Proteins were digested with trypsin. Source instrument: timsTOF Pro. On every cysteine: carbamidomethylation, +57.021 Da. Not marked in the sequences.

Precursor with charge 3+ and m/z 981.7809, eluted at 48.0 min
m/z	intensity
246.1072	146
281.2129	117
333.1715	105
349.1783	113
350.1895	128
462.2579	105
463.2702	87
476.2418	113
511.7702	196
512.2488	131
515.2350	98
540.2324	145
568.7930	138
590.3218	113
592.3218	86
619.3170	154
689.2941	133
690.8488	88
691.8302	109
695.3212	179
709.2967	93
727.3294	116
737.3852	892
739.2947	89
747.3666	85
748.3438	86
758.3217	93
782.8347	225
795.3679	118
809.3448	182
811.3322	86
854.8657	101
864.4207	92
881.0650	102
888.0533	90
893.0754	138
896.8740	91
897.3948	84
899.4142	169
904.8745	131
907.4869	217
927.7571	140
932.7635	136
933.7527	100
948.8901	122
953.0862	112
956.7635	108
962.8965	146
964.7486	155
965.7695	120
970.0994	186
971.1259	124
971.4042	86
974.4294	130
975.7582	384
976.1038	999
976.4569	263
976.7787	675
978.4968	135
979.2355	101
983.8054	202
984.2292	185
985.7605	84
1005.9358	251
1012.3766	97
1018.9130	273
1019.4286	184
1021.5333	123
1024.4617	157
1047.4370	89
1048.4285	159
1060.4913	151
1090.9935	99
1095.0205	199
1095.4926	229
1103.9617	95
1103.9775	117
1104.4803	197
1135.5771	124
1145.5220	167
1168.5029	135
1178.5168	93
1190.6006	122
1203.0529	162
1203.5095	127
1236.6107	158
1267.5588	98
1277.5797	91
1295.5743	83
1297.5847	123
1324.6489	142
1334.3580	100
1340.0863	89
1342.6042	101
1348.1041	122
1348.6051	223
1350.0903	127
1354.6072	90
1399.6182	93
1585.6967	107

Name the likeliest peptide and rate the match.
FTSGFNTAAVDHEADGSTNNGIFQISSR
Confidence: secure, 99%

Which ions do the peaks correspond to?
976.1038 precursor-NH3³⁺, 737.3852 y6, 975.7582 precursor-H2O³⁺, 1018.9130 b20²⁺, 1348.6051 y26²⁺ isotope, 907.4869 y8, 1095.0205 y21²⁺, 1104.4803 b22²⁺ isotope, 809.3448 b8-NH3, 1145.5220 y22²⁺, 1236.6107 y11, 246.1072 int TSG, 540.2324 b5, 1168.5029 b23-H2O²⁺, 689.2941 b13²⁺, 904.8745 b18²⁺, 974.4294 y18²⁺, 1135.5771 y10, 1021.5333 y9, 1348.1041 y26²⁺, 1103.9775 b22²⁺, 349.1783 y3, 476.2418 int FQIS, 590.3218 y5, 462.2579 y4, 1267.5588 y24-NH3²⁺, 1047.4370 b21²⁺, 690.8488 y13²⁺, 748.3438 y14²⁺, 897.3948 b9, 1295.5743 y25-H2O²⁺